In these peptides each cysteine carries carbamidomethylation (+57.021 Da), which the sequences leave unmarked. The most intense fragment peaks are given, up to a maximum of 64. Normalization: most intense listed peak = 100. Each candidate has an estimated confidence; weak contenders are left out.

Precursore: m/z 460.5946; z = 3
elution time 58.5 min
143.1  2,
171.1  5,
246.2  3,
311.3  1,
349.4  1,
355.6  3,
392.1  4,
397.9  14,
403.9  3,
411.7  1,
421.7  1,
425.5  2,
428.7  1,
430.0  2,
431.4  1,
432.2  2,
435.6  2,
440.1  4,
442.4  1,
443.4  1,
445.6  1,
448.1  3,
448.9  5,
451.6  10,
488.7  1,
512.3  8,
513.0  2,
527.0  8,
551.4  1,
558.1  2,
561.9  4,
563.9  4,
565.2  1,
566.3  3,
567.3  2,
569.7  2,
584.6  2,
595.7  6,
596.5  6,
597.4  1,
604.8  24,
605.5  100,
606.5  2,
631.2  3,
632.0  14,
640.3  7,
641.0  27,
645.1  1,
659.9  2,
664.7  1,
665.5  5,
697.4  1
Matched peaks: 665.5 [y5], 512.3 [y8^2], 561.9 [y9^2], 605.5 [y10^2], 641.0 [y11^2], 171.1 [b2], 397.9 [y10-18^3], 632.0 [y11-18^2], 566.3 [b6-18]
Rank 1: VASVNIMNYK(+8.01)PK(+8.01)
Chance of being right: 0.99
PTMs: a heavy SILAC label on K10 and a heavy SILAC label on K12; Formula: C49[13C]12H102N12[15N]4O17S; Theoretical neutral mass: 1378.7614 Da; Error: +0.4 ppm; Matched intensity: 58%; Cleavages seen: 5 of 11; Protein match: Large ribosomal subunit protein uL23 (rplW, A6QJ90); Location: 50-61; Precursor neutral mass: 1378.762 Da; Order not fixed by the main ion series: N5-M7, N8-K12

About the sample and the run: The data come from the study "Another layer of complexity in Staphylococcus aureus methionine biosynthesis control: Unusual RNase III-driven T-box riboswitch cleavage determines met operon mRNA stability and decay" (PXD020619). Source species: Staphylococcus aureus subsp. aureus str. Newman. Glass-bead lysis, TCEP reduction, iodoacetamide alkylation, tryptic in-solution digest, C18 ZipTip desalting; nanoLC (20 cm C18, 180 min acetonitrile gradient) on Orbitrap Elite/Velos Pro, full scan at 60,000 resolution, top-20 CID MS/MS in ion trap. The sample was digested using trypsin. Fragmentation mode: CID. MS2 resolution: low (0.5 m/z tolerance).